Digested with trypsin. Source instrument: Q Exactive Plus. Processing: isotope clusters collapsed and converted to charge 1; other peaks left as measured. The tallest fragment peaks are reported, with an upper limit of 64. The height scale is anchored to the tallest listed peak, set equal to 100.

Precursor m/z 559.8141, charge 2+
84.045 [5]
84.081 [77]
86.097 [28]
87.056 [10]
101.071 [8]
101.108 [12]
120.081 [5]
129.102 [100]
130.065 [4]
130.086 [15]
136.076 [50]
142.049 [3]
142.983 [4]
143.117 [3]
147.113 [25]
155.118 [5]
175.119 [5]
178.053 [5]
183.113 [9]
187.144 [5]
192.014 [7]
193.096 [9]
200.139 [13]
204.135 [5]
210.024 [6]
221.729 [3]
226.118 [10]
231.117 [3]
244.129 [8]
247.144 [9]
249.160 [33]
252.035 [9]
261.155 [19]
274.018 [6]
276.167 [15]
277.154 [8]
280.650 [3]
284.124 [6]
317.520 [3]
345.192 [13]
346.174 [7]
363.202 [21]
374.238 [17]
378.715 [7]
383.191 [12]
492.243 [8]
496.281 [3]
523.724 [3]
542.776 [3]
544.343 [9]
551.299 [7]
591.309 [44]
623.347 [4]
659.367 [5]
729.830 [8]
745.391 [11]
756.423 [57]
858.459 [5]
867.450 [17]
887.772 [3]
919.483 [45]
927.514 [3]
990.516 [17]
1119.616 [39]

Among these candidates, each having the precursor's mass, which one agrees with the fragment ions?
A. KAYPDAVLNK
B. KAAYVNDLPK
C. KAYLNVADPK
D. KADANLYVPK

The answer is A, KAYPDAVLNK.

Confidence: near certain, 99%
Identified fragments: 147.113 -> y1, 261.155 -> y2, 374.238 -> y3, 544.343 -> y5, 659.367 -> y6, 756.423 -> y7, 378.715 -> y7^2, 919.483 -> y8, 990.516 -> y9, 200.139 -> b2, 363.202 -> b3, 745.391 -> b7, 858.459 -> b8, 129.102 -> y1-H2O, 130.086 -> y1-NH3, 244.129 -> y2-NH3, 183.113 -> b2-NH3, 345.192 -> b3-H2O, 346.174 -> b3-NH3, 101.108 -> a1, 551.299 -> parent-NH3^2, 284.124 -> internal PDA, 383.191 -> internal PDAV, 84.081 -> imm K-NH3, 86.097 -> imm L/I, 87.056 -> imm N, 136.076 -> imm Y